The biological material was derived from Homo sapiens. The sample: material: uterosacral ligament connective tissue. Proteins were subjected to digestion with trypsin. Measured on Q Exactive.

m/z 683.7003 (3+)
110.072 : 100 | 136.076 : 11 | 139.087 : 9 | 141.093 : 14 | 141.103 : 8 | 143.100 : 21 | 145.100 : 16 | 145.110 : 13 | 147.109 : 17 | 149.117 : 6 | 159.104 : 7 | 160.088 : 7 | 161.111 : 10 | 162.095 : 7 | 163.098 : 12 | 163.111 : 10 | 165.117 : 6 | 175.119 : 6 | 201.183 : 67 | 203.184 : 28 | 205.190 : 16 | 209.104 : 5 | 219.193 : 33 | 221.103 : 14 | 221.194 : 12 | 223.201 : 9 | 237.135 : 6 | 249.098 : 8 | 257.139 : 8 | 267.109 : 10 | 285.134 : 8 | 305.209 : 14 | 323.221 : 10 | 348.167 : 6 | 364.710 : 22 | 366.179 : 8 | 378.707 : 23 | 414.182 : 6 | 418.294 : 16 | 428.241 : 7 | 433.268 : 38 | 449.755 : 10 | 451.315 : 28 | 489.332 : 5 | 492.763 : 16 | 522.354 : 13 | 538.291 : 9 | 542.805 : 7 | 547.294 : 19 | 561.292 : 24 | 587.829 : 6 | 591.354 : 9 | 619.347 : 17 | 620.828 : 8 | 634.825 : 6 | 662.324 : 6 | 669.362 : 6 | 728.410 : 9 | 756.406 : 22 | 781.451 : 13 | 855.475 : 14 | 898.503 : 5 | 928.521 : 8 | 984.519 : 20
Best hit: [iTRAQ8plex]-QWHVEHFVC[Carbamidomethyl]AK[iTRAQ8plex]
Probability: 99%
Modified residues: an iTRAQ 8-plex tag on the N-terminus, carbamidomethylation on C9 and an iTRAQ 8-plex tag on K11
Chemical formula: C80[13C]14H141N25[15N]2O22S
Monoisotopic mass: 2048.0876 Da
Precursor error: -4.1 ppm
Cleavages seen: 9 of 10
Measured neutral mass: 2048.079 Da
Ions assigned: 110.072 is H immonium; 305.209 is tag ion; 378.707 is b(3)(2+); 428.241 is b(4)(2+); 433.268 is b(1); 451.315 is y(1); 492.763 is b(5)(2+); 522.354 is y(2); 561.292 is b(6)(2+); 591.354 is a(2); 619.347 is b(2); 634.825 is b(7)(2+); 728.410 is a(3); 756.406 is b(3); 781.451 is y(4); 855.475 is b(4); 928.521 is y(5); 984.519 is b(5)